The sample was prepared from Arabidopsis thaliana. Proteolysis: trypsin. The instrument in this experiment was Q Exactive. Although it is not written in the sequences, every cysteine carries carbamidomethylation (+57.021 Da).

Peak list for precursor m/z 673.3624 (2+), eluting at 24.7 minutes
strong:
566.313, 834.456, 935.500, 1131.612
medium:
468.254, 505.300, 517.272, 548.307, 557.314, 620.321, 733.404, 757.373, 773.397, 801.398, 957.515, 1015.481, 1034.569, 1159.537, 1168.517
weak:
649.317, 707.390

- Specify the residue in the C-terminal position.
  Arginine, written R.

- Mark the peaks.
  620.321 y5+
733.404 y6+
834.456 y7+
935.500 y8+
468.254 y8++
1034.569 y9+
1131.612 y10+
566.313 y10++
557.314 y10-H2O++

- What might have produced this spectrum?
  DVPVTTLDAMKR 99%

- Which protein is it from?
  MAR-binding filament-like protein (At2g14910, O82329), residues 99 to 110; it is shared, with other genes numbering 2.

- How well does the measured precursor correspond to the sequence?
  The m/z calculates to 673.3608, so the error is +2.3 ppm.

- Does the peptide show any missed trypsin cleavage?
  1 found, after K11.